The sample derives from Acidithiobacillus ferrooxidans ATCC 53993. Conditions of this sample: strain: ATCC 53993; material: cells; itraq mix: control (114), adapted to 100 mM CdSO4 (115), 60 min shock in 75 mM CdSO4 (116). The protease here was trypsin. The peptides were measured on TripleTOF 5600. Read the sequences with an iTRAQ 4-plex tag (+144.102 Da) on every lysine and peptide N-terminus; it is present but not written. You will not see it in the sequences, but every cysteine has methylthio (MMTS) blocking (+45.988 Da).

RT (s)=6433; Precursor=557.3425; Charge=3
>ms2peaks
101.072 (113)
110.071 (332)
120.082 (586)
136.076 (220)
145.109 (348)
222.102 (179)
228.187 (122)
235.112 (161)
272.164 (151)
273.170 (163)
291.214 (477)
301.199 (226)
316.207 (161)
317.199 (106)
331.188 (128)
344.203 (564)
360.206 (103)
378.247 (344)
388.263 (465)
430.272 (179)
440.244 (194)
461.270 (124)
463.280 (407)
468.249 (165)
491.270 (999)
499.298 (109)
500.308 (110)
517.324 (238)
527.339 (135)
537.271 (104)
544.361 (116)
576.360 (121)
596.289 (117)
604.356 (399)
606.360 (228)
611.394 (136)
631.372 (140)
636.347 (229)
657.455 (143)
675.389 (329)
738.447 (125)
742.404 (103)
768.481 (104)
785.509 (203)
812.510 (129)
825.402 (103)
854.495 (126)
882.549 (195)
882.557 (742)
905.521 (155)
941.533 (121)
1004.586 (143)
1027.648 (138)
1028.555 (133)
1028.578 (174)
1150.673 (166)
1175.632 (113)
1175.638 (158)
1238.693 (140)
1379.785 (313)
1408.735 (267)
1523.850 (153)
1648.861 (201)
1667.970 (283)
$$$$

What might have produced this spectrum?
{"GAAFIALPQLKPR": "99%"}

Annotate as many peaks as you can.
491.270 = b4 | 882.557 = y6 | 120.082 = F immonium | 344.203 = b3 | 604.356 = b5 | 145.109 = whole tag | 675.389 = b6 | 785.509 = y5 | 273.170 = b2 | 316.207 = a3 | 657.455 = y4 | 611.394 = PQLK internal | 527.339 = y3-NH3 | 576.360 = a5 | 544.361 = y3 | 101.072 = Q immonium | 768.481 = y5-NH3

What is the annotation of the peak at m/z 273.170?
Peak m/z 273.170 -> b2: the first 2 residues (GA), charge 1+.

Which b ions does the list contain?
b2, b3, b4, b5 and b6.